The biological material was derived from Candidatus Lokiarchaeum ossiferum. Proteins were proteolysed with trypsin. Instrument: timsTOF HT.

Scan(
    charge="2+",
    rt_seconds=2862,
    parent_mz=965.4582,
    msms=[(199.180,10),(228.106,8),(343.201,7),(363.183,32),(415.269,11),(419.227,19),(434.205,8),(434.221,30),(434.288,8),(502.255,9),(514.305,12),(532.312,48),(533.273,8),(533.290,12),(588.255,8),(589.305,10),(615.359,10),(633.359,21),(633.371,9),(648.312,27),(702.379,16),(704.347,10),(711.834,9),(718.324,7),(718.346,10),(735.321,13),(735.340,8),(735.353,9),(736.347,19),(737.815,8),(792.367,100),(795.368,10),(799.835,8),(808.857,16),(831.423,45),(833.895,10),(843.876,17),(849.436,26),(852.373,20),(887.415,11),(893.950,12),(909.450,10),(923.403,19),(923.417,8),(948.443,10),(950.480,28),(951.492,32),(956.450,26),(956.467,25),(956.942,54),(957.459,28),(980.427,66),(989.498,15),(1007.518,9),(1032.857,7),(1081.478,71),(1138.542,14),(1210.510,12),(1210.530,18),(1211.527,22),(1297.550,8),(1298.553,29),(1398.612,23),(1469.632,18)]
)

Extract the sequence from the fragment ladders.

The precursor ion (m/z 965.4582, charge 2+) has a neutral mass of 1928.902 Da.

Start at 19.018 (water plus a proton) and follow the y series from the C-terminus:
y? 363.183: +344.165 = an unread stretch
y? 434.221: +71.038 = A
y? 533.290: +99.069 = V
y? 648.312: +115.022 = D
y? 735.340: +87.028 = S
y? 792.367: +57.027 = G
y? 923.403: +131.036 = M
y? 980.427: +57.024 = G
y? 1081.478: +101.051 = T
y? 1210.510: +129.032 = E
y? 1297.550: +87.040 = S
y? 1398.612: +101.062 = T
y? 1469.632: +71.020 = A
Between the last y ion and the whole peptide (MH+): 460.28 = an unread stretch

From the N-terminus, the b series, with one proton (1.007) as its origin:
b? 532.312: +531.305 = an unread stretch
b? 633.359: +101.047 = T
b? 849.436: +216.077 = a gap that could be D + T, or E + S
b? 950.480: +101.044 = T
b? 1007.518: +57.038 = G
b? 1138.542: +131.024 = M

Partial sequence: [gap 460.28]ATSETGMGSDVA[gap 344.165].

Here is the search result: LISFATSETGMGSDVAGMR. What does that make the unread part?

Gap 460.28 -> LISF (460.269)
Gap 344.165 -> GMR (344.163)
The peptide's calculated mass is 1928.897 Da.

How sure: 99%
Fragment assignments: a2 at 199.180, y3 at 363.183, int. ISFA at 419.227, y4 at 434.221, b5-H2O at 514.305, b5 at 532.312, y5 at 533.290, b6-H2O at 615.359, b6 at 633.359, y6 at 648.312, b7-H2O at 702.379, y7-NH3 at 718.324, y15++ at 735.321, y7 at 735.340, y8 at 792.367, y16++ at 808.857, b8-H2O at 831.423, b8 at 849.436, y17++ at 852.373, y9 at 923.403, b9 at 950.480, p-H2O++ at 956.450, p-NH3++ at 956.942, y10 at 980.427, b10-H2O at 989.498, b10 at 1007.518, y11 at 1081.478, b11 at 1138.542, y12 at 1210.510, y13 at 1297.550, y14 at 1398.612, y15 at 1469.632